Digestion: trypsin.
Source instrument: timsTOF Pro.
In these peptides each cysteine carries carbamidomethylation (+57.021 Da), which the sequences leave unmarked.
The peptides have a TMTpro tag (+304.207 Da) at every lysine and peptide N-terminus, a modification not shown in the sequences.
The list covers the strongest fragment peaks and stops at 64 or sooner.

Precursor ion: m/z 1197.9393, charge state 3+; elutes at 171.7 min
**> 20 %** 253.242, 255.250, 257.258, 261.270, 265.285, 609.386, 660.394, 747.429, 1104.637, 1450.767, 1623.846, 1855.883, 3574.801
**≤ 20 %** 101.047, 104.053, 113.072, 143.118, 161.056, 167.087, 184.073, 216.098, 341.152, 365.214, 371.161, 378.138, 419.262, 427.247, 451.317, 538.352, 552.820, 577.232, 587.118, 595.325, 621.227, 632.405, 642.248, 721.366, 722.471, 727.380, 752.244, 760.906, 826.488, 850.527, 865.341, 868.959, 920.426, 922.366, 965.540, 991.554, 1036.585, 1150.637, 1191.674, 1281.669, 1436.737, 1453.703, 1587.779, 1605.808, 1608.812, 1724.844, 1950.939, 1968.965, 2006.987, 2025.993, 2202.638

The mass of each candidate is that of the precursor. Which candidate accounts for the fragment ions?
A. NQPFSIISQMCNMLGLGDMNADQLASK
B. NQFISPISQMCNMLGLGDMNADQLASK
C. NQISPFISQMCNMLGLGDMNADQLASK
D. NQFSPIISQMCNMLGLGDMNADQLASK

Choice C, NQISPFISQMCNMLGLGDMNADQLASK. Tally of matched b and y ions: 22 for A, 22 for B, 24 for C and 22 for D.

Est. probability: 0.99
Assigned peaks:
* 451.32 = y1+
* 538.35 = y2+
* 609.39 = y3+
* 722.47 = y4+
* 850.53 = y5+
* 965.54 = y6+
* 1036.59 = y7+
* 1150.64 = y8+
* 1281.67 = y9+
* 1453.70 = y11+
* 727.38 = y11++
* 1623.85 = y13+
* 868.96 = y14++
* 419.26 = b1+
* 660.39 = b3+
* 747.43 = b4+
* 991.55 = b6+
* 1104.64 = b7+
* 1191.67 = b8+
* 1450.77 = b10+
* 1724.84 = b12+
* 1855.88 = b13+
* 1968.97 = b14+
* 2025.99 = b15+
* 1605.81 = y13-H2O+
* 826.49 = b5-H2O+
* 1950.94 = b14-H2O+
* 632.41 = a3+
* 216.10 = internal-SQ
* 104.05 = imm M